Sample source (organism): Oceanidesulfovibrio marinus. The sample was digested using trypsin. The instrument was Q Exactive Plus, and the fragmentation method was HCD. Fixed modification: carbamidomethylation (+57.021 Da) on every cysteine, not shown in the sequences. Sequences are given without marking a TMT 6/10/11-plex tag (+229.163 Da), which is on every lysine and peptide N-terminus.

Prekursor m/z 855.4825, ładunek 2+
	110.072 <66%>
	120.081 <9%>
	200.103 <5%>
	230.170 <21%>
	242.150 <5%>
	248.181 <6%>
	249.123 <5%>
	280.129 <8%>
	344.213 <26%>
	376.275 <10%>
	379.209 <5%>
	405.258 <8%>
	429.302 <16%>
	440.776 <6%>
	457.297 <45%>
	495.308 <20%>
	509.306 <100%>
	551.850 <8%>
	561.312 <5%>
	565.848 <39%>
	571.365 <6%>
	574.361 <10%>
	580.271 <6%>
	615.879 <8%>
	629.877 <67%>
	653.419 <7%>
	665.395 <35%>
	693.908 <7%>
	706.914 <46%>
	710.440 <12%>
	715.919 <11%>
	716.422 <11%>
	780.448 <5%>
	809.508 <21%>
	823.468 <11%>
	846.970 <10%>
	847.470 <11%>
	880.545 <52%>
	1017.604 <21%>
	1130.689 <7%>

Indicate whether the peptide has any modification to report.
No.

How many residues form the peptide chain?
14 amino acid residues.

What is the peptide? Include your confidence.
NIPVGVAHIQATFN
Reliability: confident

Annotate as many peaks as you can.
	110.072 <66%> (imm. H)
	120.081 <9%> (imm. F)
	200.103 <5%> (int(QA))
	230.170 <21%> (intact tag)
	242.150 <5%> (int(IQ))
	248.181 <6%> (unknown)
	249.123 <5%> (int(TF))
	280.129 <8%> (y2)
	344.213 <26%> (b1)
	376.275 <10%> (unknown)
	379.209 <5%> (int(HIQ))
	405.258 <8%> (unknown)
	429.302 <16%> (a2)
	440.776 <6%> (unknown)
	457.297 <45%> (b2)
	495.308 <20%> (unknown)
	509.306 <100%> (b8 2+)
	551.850 <8%> (unknown)
	561.312 <5%> (int(PVGVAH))
	565.848 <39%> (b9 2+)
	571.365 <6%> (unknown)
	574.361 <10%> (unknown)
	580.271 <6%> (y5)
	615.879 <8%> (unknown)
	629.877 <67%> (b10 2+)
	653.419 <7%> (b4)
	665.395 <35%> (b11 2+)
	693.908 <7%> (unknown)
	706.914 <46%> (b12-H2O 2+)
	710.440 <12%> (b5)
	715.919 <11%> (b12 2+)
	716.422 <11%> (b12 2+ isotope)
	780.448 <5%> (b13-H2O 2+)
	809.508 <21%> (b6)
	823.468 <11%> (unknown)
	846.970 <10%> (prec-NH3 2+)
	847.470 <11%> (prec-NH3 2+ isotope)
	880.545 <52%> (b7)
	1017.604 <21%> (b8)
	1130.689 <7%> (b9)

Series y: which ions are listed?
y2 and y5.

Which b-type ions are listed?
b1, b2, b4, b5, b6, b7, b8, b9, b10, b11 and b12.